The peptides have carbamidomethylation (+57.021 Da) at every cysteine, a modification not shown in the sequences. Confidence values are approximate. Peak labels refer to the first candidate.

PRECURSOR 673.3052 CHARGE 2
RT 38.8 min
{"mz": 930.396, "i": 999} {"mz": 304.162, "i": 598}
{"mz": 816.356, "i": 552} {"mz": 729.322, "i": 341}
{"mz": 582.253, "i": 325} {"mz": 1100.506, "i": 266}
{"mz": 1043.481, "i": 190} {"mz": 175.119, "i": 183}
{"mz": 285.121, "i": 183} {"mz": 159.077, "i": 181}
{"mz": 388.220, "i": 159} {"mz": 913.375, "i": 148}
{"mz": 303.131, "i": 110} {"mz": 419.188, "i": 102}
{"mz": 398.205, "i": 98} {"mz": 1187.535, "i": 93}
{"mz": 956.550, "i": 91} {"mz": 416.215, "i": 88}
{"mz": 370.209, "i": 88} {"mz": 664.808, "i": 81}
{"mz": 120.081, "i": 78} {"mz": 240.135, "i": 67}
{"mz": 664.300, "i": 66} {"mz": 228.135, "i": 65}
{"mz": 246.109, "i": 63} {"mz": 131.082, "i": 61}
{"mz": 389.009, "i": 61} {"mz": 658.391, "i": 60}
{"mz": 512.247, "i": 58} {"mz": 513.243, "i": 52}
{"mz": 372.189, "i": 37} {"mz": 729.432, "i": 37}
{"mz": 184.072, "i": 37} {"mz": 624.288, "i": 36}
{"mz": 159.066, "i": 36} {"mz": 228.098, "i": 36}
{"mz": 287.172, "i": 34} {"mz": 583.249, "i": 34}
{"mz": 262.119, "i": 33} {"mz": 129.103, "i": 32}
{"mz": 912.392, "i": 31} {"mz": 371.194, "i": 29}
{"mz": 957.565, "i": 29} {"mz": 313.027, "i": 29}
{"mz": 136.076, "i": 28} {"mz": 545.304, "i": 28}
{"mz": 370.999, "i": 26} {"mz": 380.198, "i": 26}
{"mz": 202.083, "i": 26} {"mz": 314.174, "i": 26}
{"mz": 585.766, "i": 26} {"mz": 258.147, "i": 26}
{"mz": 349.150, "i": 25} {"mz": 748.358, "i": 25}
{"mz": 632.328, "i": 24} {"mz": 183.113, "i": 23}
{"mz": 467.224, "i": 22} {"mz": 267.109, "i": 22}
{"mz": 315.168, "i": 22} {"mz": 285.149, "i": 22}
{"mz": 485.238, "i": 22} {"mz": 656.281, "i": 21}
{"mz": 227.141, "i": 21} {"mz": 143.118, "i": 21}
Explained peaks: 175.12 y1, 304.16 y2, 419.19 y3, 582.25 y4, 729.32 y5, 816.36 y6, 930.40 y7, 1043.48 y8, 1100.51 y9, 1187.54 y10, 159.08 b2, 246.11 b3, 303.13 b4, 416.22 b5, 912.39 y7-H2O, 913.38 y7-NH3, 513.24 y8-H2O^2, 228.10 b3-H2O, 285.12 b4-H2O, 398.21 b5-H2O, 512.25 b6-H2O, 131.08 a2, 388.22 a5, 664.30 precursor-H2O^2, 184.07 internal NS-H2O, 202.08 internal NS, 228.14 internal LN, 240.14 internal SGL-H2O, 258.15 internal SGL, 315.17 internal LNS, 349.15 internal NSF, 372.19 internal SGLN, 120.08 immonium F, 136.08 immonium Y, 664.81 precursor-H2O^2 isotope
Likeliest peptide: TGSGLNSFYDQ(deam)R - 0.99
Monoisotopic mass: 1344.5946 Da; Protein: E3 SUMO-protein ligase RanBP2 (RANBP2, P49792); Protein positions: 585-596; Taxon: Homo sapiens; Stretches of unproven order: T1-G2

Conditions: The sample comes from Homo sapiens. The protease used was trypsin. Fragmentation by HCD.